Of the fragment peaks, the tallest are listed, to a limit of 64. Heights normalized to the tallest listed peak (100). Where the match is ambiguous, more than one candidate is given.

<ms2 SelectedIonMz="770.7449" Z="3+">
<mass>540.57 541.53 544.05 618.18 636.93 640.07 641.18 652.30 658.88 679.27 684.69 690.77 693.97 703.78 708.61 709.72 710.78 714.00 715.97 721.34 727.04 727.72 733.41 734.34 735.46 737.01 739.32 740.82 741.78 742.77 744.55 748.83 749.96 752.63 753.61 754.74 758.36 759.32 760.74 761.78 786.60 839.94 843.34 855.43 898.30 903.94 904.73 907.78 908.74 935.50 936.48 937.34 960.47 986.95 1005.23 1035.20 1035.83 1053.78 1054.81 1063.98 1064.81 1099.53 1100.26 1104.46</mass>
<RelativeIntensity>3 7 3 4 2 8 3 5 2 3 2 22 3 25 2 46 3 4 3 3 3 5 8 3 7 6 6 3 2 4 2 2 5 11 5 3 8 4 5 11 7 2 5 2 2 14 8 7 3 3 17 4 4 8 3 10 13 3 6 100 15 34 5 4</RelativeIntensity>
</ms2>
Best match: IAGPTGEIVAEADDKNEAVLVAK (0.99)
Modifications: none
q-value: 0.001
Precursor neutral mass: 2309.213 Da
Peptide ends: one end was not made by the enzyme
Residues whose order the peaks leave open: G6-I8, V9-K23
Peaks accounted for: y21++ at 1063.98, y21+++ at 709.72, y22++ at 1099.53, y20+++ at 690.77, y18++ at 936.48, y20++ at 1035.20, y19++ at 986.95, b8 at 739.32

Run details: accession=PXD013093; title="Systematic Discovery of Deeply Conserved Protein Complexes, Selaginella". The sample is from Selaginella moellendorffii. Sample conditions: run type: fraction series; material: green tissue; extract: native protein extract, size exclusion chromatography; fraction: SEC fraction 26. Digestion was done with trypsin. MS used: Orbitrap Fusion Lumos. Fragment m/z values are accurate only to about 0.5.